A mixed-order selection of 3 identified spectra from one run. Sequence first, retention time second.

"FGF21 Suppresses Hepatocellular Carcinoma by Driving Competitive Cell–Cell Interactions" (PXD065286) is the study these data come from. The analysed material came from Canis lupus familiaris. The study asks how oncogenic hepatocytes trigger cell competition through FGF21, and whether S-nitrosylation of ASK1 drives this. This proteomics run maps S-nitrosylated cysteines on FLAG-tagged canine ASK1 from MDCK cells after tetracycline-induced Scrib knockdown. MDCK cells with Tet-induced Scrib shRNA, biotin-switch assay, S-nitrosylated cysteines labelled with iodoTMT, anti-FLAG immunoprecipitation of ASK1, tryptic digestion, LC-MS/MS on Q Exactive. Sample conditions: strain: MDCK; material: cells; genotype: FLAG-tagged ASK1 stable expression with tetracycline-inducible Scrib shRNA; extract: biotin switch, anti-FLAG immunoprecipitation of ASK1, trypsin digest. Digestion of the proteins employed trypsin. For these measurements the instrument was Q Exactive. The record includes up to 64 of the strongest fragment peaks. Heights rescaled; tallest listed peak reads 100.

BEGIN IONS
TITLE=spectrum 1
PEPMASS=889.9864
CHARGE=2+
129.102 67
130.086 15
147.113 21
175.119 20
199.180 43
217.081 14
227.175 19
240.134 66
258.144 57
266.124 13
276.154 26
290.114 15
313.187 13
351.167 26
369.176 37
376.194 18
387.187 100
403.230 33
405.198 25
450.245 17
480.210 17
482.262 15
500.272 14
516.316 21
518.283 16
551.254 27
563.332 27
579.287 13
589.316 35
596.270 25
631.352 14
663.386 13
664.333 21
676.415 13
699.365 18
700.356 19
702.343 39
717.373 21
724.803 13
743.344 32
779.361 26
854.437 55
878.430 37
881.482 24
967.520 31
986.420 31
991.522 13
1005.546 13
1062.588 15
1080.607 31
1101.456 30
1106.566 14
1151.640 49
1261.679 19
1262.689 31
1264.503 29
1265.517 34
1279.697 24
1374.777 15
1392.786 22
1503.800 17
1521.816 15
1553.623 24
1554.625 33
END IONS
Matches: {"EKELQALLHQAIEEK": 0.99}
Assignments:
129.102	y_1-18
130.086	y_1-17
147.113	y_1
199.180	int. LL-28
227.175	int. LL
240.134	b_2-18
258.144	b_2
266.124	int. HQ
276.154	y_2
313.187	int. LQA
369.176	b_3-18
387.187	b_3
405.198	y_3
450.245	int. LHQA
482.262	b_4-18
500.272	b_4
518.283	y_4
589.316	y_5
631.352	b_11(2+)
699.365	b_6
700.356	y_6-17
717.373	y_6
854.437	y_7
881.482	precursor-17(2+)
967.520	y_8
1062.588	b_9
1080.607	y_9
1151.640	y_10
1261.679	b_11
1262.689	y_11-17
1279.697	y_11
1374.777	b_12
1392.786	y_12
1503.800	b_13
1521.816	y_13
tR = 48.3 min

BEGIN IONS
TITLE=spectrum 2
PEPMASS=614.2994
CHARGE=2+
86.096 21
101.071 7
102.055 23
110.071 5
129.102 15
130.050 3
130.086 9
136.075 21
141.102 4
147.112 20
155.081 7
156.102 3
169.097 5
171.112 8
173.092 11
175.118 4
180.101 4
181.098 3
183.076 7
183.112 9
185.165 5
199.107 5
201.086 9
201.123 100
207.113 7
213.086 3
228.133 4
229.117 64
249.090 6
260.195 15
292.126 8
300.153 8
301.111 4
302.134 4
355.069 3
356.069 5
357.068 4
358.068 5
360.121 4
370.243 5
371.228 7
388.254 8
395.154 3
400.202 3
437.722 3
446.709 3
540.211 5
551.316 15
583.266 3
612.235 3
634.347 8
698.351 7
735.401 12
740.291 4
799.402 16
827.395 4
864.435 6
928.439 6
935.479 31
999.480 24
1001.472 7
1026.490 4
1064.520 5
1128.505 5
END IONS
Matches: {"VEAETM[Oxidation]YQIK": 0.99}
Assignments:
86.096	Imm-L/I
101.071	Imm-Q
102.055	Imm-E
129.102	y_1-18
130.086	y_1-17
136.075	Imm-Y
147.112	y_1
173.092	int. EA-28
183.076	int. EA-18
201.086	int. EA
201.123	a_2
229.117	b_2
249.090	int. TM[Oxidation]
260.195	y_2
292.126	int. YQ
300.153	b_3
302.134	int. AET
370.243	y_3-18
371.228	y_3-17
388.254	y_3
400.202	y_6(2+)
540.211	int. TM[Oxidation]YQ
551.316	y_4
698.351	y_5
735.401	y_6-64
799.402	y_6
928.439	y_7
935.479	y_8-64
999.480	y_8
1064.520	y_9-64
tR = 19.8 min

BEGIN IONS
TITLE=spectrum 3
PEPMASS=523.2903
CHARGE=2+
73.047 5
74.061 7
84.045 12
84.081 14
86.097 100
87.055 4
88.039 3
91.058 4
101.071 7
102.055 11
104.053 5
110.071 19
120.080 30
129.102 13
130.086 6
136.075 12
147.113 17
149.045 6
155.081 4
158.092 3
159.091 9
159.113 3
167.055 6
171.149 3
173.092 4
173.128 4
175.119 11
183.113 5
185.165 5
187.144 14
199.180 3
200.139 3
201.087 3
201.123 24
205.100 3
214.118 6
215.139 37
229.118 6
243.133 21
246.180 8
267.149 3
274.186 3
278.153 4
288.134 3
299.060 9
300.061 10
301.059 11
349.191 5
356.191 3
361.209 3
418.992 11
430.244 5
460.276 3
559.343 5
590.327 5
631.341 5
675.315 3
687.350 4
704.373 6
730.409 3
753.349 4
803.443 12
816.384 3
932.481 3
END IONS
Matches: {"LEVNLQAMK": 0.99}
Assignments:
84.045	Imm-E-18
84.081	Imm-K-17
86.097	Imm-L/I
87.055	Imm-N
101.071	Imm-Q
102.055	Imm-E
104.053	Imm-M
129.102	y_1-18
130.086	y_1-17
147.113	y_1
215.139	a_2
243.133	b_2
278.153	y_2
349.191	y_3
356.191	int. NLQ
590.327	y_5
687.350	y_6-17
704.373	y_6
803.443	y_7
932.481	y_8
tR = 36.8 min